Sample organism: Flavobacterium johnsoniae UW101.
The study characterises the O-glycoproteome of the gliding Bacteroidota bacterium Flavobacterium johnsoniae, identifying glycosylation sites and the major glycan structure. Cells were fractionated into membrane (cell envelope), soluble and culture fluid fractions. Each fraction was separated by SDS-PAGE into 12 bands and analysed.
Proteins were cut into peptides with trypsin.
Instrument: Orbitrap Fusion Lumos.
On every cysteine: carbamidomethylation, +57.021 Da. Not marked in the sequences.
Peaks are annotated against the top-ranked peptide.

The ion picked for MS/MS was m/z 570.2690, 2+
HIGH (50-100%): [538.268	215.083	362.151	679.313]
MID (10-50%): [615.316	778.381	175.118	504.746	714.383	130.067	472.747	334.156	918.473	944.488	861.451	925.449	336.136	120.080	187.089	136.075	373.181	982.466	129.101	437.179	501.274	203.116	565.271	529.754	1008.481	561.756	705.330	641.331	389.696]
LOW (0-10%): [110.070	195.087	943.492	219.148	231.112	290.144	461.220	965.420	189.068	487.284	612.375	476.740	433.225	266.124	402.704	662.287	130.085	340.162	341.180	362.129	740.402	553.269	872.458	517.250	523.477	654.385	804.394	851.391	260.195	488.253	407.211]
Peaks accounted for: 175.118 [y1+]; 290.144 [y2+]; 437.179 [y3+]; 565.271 [y4+]; 679.313 [y5+]; 340.162 [y5++]; 778.381 [y6+]; 389.696 [y6++]; 925.449 [y7+]; 982.466 [y8+]; 215.083 [b2+]; 362.151 [b3+]; 461.220 [b4+]; 965.420 [b8+]; 373.181 [y3-CH4SO+]; 501.274 [y4-CH4SO+]; 615.316 [y5-CH4SO+]; 662.287 [y5-NH3+]; 714.383 [y6-CH4SO+]; 861.451 [y7-CH4SO+]; 918.473 [y8-CH4SO+]; 130.067 [a1+]; 187.089 [a2+]; 334.156 [a3+]; 433.225 [a4+]; 538.268 [prec-CH4SO++]; 561.756 [prec-NH3++]; 120.080 [imm. F]
Candidate sequences:
1. (+26.02)-MGFVNKM(+15.99)DR (0.80)
2. something unlisted (0.20)